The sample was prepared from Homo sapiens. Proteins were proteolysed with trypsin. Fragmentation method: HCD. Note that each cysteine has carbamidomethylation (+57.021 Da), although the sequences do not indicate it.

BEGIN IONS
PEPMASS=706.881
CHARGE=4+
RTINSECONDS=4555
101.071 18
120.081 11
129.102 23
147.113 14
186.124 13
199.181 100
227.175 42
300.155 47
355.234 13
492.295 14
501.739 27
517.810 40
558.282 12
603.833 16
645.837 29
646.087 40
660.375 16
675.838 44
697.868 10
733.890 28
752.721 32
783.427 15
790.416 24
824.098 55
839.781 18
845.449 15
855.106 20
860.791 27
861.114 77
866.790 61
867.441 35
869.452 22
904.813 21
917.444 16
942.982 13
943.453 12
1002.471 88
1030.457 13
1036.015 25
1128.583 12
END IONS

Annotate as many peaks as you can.
147.113 = y1 +K, 517.810 = y9++, 603.833 = y11++ +GD, 660.375 = y12++ +L, 733.890 = y13++ +M[Oxidation], 783.427 = y14++ +V, 869.452 = y16++ +GD, 942.982 = y17++ +F, 1036.015 = y19++ +GE, 1128.583 = y21++ +GK, 752.721 = y21+++, 790.416 = y22+++ +I, 824.098 = y23+++ +T, 866.790 = y24+++ +Q, 227.175 = b2 +LL, 355.234 = b3 +Q, 129.102 = y1-H2O, 199.181 = a2, 186.124 = int(GK), 101.071 = Q immonium, 120.081 = F immonium

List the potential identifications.
LLQTIGKGEFGDVM[Oxidation]LGDYRGNKVAVK 99%